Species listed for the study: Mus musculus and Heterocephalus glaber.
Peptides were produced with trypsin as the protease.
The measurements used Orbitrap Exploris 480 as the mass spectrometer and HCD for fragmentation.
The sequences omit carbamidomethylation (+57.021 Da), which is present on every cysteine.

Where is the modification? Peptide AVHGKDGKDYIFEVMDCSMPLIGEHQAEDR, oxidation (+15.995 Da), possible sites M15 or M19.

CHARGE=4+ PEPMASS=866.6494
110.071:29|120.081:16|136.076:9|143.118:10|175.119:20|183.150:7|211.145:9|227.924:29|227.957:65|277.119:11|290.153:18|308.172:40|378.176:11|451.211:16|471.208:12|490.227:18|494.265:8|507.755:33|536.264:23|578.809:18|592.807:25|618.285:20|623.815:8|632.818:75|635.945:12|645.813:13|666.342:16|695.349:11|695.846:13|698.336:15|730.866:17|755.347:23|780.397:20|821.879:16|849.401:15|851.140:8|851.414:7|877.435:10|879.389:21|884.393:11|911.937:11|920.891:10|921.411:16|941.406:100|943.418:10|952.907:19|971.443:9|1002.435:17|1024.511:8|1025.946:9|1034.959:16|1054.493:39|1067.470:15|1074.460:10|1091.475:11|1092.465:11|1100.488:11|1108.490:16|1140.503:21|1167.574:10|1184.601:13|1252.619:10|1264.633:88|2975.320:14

M15 is the site: AVHGKDGKDYIFEVM(ox)DCSMPLIGEHQAEDR. ion(s): y14 2+ at 821.879, y15 2+ at 879.389 and b18 2+ at 1034.959 | fits: M15 | does not fit: M19.

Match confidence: confident, 99%
Peak identities: y1 +R = 175.119, y4 +AED = 490.227, y5 +Q = 618.285, y6 +H = 755.347, y6 2+ = 378.176, y7 +E = 884.393, y8 +G = 941.406, y8 2+ = 471.208, y9 +I = 1054.493, y10 +L = 1167.574, y11 +P = 1264.633, y11 2+ = 632.818, y12 2+ +M = 698.336, y14 2+ +CS = 821.879, y15 2+ +D = 879.389, y16 2+ +M(ox) = 952.907, y17 2+ +V = 1002.435, y19 2+ +FE = 1140.503, b3 +AVH = 308.172, b10 2+ = 536.264, b11 +I = 1184.601, b11 2+ = 592.807, b12 2+ +F = 666.342, b13 2+ +E = 730.866, b14 2+ +V = 780.397, b18 2+ = 1034.959, b19 2+ +M = 1100.488, y11-H2O 2+ = 623.815, y19-CH4SO 2+ = 1108.490, b18-H2O 2+ = 1025.946, b19-H2O 2+ = 1091.475, a2 = 143.118, int(PL-CO) = 183.150, int(PL) = 211.145, int(FE) = 277.119, imm H = 110.071, imm F = 120.081, imm Y = 136.076